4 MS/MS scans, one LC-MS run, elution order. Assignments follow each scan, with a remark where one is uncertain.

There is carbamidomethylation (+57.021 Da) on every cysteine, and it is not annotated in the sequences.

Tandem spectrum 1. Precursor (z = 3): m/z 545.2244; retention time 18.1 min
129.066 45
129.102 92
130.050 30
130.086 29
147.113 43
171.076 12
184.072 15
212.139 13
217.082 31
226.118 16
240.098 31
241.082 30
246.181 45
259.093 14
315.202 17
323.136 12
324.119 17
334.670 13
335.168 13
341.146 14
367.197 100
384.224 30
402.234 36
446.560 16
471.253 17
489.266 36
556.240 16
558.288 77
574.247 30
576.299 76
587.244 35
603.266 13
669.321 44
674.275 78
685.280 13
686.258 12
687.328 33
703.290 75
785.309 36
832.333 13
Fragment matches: y1 +K (147.113), y2 +V (246.181), y5 +SSS(+79.97) (587.244), y6 +S (674.275), b5 (574.247), b6 +E (703.290), b7 +E (832.333), y1-H2O (129.102), y1-NH3 (130.086), y3-H3PO4 (315.202), y4-H3PO4 (402.234), y5-H3PO4 (489.266), y6-H3PO4 (576.299), y7-NH3 (785.309), b3-NH3 (341.146), b3-NH3^2+ (171.076), b5-H2O (556.240), b6-H2O (685.280), b6-NH3 (686.258), internal-SE (217.082), internal-EE-H2O (241.082), internal-EE (259.093)
Interpretation: NDKSEEEQSSSS(+79.97)VK
Probability correct: 90%
Alternative assignments: NDKSEEEQSSS(+79.97)SVK 10%
These differ only in where the modification sits.
PTMs: phosphorylation on S12
Molecular formula: C60H101N18O33P
Error: -0.1 ppm
Observed mass: 1632.651 Da

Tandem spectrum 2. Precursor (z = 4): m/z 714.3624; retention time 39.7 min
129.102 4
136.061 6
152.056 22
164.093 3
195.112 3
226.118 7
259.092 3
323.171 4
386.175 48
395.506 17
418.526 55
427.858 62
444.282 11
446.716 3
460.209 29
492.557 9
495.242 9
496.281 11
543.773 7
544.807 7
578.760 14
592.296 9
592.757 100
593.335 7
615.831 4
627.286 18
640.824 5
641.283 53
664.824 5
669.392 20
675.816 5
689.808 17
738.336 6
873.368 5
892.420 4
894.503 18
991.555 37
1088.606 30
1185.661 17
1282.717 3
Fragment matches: y4 (444.282), y6 +PQ (669.392), y8 +PQ (894.503), y9 +P (991.555), y9^2+ (496.281), y10 +P (1088.606), y10^2+ (544.807), y11 +P (1185.661), y11^2+ (593.335), y12 +P (1282.717), b10^2+ (592.757), b10^3+ (395.506), b11^2+ +P (641.283), b11^3+ (427.858), b12^2+ +P (689.808), b12^3+ (460.209), b13^2+ +P (738.336), b13^3+ (492.557), y1-H2O (129.102), b8-H3PO4 (892.420), b8-H3PO4^2+ (446.716), b9-H3PO4^2+ (495.242), b10-H3PO4^2+ (543.773), b11-H3PO4^2+ (592.296), b12-H3PO4^2+ (640.824), internal-PP (195.112), internal-PQ (226.118), internal-PPQ (323.171)
Interpretation: VISHDRDS(+79.97)PPPPPPPPPPPQPQPSLK
Probability correct: 80%
Alternative assignments: VIS(+79.97)HDRDSPPPPPPPPPPPQPQPSLK 20%
These differ only in where the modification sits.
Observed mass: 2853.420 Da

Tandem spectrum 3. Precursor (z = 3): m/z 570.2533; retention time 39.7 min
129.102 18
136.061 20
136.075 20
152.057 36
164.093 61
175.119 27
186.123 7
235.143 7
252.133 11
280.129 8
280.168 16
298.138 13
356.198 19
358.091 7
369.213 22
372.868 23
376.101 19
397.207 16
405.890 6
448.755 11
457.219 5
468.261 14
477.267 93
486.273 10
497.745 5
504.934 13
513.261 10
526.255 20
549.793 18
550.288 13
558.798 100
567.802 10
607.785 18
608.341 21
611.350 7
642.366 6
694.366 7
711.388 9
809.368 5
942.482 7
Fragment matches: y1 +R (175.119), y4^2+ +IRD (280.168), b3 +(-17.03)-QSV (298.138), b4 +V (397.207), y5-H3PO4 (642.366), y6-H3PO4 (809.368), y8-H3PO4^2+ (497.745), y9-H3PO4^2+ (526.255), y10-H3PO4^2+ (607.785), b3-H2O (280.129), a4 (369.213), imm(Y) (136.075)
Interpretation: (-17.03)-QSVVYGGKS(+79.97)T(+79.97)IRDR
Probability correct: 98%
Alternative assignments: nothing close
PTMs: cyclisation to pyroglutamate on the N-terminus, phosphorylation on S9 and phosphorylation on T10
Molecular formula: C66H111N21O28P2
Error: -0.1 ppm
Observed mass: 1707.738 Da

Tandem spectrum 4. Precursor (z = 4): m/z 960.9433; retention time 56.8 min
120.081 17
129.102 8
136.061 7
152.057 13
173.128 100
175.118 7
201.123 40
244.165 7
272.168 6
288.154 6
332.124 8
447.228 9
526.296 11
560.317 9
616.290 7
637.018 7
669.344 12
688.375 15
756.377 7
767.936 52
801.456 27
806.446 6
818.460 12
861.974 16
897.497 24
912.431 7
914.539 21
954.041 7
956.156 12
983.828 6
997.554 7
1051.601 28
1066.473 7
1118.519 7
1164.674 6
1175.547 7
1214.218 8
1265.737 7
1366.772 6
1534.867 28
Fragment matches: y1 +R (175.118), y4 +SGQ (447.228), y5 +L (560.317), y6 +Q (688.375), y7 +L (801.456), y8 +L (914.539), y9 +H (1051.601), y9^2+ (526.296), y10 +L (1164.674), y11 +T (1265.737), y12 +T (1366.772), y14 +PA (1534.867), y14^2+ (767.936), y15^2+ +T (818.460), y16^2+ +S (861.974), y17^2+ +A (897.497), y18^2+ +L (954.041), y19^2+ +S (997.554), y27^3+ (956.156), y34^3+ (1214.218), b2 +TV (201.123), b3 +S (288.154), a2 (173.128)
Interpretation: TVSSDGCST(+79.97)PSREEGGCSLASTPATTLHLLQLSGQR
Probability correct: 45%
Alternative assignments: TVSSDGCS(+79.97)TPSREEGGCSLASTPATTLHLLQLSGQR 20%; TVSSDGCSTPS(+79.97)REEGGCSLASTPATTLHLLQLSGQR 15%; TVSS(+79.97)DGCSTPSREEGGCSLASTPATTLHLLQLSGQR 15%
These differ only in where the modification sits.
Observed mass: 3839.744 Da

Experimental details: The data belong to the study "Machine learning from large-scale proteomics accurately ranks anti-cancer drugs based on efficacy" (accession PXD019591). This one is from Homo sapiens. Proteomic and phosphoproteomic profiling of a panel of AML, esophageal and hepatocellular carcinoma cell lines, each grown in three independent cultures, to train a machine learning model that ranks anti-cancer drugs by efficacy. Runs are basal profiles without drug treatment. Experimental condition: material: cancer cell line. The digesting enzyme was trypsin. MS instrument: Q Exactive Plus | fragmentation: HCD.